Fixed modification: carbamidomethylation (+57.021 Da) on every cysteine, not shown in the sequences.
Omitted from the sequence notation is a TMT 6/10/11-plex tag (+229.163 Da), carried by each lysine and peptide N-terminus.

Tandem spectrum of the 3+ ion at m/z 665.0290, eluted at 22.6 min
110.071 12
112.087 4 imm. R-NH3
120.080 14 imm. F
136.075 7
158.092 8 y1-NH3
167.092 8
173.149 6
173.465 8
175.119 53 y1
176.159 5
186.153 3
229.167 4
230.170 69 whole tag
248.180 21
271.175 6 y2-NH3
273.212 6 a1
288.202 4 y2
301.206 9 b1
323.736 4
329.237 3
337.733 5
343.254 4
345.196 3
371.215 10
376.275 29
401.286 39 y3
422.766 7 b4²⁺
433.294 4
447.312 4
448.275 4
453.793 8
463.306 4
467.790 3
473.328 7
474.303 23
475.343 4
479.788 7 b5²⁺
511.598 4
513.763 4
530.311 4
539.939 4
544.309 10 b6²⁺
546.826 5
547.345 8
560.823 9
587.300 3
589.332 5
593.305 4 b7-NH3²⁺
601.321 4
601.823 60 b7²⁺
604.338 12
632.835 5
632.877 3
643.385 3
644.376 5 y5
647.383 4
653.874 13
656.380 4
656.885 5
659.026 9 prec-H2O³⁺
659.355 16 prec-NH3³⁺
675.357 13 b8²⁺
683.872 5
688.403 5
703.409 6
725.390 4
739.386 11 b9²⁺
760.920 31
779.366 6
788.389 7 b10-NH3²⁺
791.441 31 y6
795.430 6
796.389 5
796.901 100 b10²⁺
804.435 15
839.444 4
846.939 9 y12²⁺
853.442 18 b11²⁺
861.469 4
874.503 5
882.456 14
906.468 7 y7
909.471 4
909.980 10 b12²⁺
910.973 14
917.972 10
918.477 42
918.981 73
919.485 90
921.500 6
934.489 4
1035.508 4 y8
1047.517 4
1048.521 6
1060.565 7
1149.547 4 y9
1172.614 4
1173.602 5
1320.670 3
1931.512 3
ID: AGKENEDFQDLLR (near certain)
Modified residues: only the fixed ones; Theoretical neutral mass: 1992.0682 Da; Backbone bonds with an ion: 10 of 12; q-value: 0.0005; Order not fixed by the main ion series: G2-E4

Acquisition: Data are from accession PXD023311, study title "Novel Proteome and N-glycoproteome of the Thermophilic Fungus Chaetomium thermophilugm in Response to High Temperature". Taxonomy: Thermochaetoides thermophila. The protease used was trypsin. Instrument: Q Exactive Plus; fragmentation: HCD.